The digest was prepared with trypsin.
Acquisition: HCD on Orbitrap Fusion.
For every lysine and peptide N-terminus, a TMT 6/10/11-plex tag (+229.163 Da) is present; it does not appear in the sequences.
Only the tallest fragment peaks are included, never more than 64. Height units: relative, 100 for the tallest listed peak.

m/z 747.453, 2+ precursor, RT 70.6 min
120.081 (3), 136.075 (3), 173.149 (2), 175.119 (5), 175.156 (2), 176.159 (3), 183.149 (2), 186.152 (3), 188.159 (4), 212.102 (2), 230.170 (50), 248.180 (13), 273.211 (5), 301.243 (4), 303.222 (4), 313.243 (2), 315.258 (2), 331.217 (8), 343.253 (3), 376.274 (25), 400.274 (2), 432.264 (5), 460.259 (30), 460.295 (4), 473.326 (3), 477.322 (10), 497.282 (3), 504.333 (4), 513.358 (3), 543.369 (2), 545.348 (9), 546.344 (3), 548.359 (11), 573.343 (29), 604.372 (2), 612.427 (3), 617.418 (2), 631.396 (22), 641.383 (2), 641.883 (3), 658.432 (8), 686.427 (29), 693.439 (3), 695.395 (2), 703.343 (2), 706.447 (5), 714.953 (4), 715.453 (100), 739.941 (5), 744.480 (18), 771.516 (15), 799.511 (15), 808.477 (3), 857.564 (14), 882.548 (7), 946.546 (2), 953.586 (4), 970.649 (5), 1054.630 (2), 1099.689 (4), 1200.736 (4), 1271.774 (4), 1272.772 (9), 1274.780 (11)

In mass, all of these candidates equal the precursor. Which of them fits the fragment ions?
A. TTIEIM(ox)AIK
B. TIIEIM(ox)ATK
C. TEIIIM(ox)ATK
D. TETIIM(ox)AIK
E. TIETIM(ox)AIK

Candidate C, TEIIIM(ox)ATK. A count of matched b and y ions gives 4 for A, 9 for B, 11 for C, 3 for D and 3 for E.

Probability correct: 99%
Fragment matches: {"cleaved tag": 230.17, "a1+": 303.22, "b1+": 331.22, "y1+": 376.27, "a2+": 432.26, "b2+": 460.26, "y2-NH3+": 460.30, "y2+": 477.32, "a3+": 545.35, "y3+": 548.36, "b3+": 573.34, "y4-CH4SO+": 631.40, "a4+": 658.43, "b4+": 686.43, "y4+": 695.40, "precursor-CH4SO++": 715.45, "y5-CH4SO+": 744.48, "a5+": 771.52, "b5+": 799.51, "y5+": 808.48, "y6-CH4SO+": 857.56, "b6-CH4SO+": 882.55, "b6+": 946.55, "b7-CH4SO+": 953.59, "y7-CH4SO+": 970.65, "b8-CH4SO+": 1054.63, "y8-CH4SO+": 1099.69}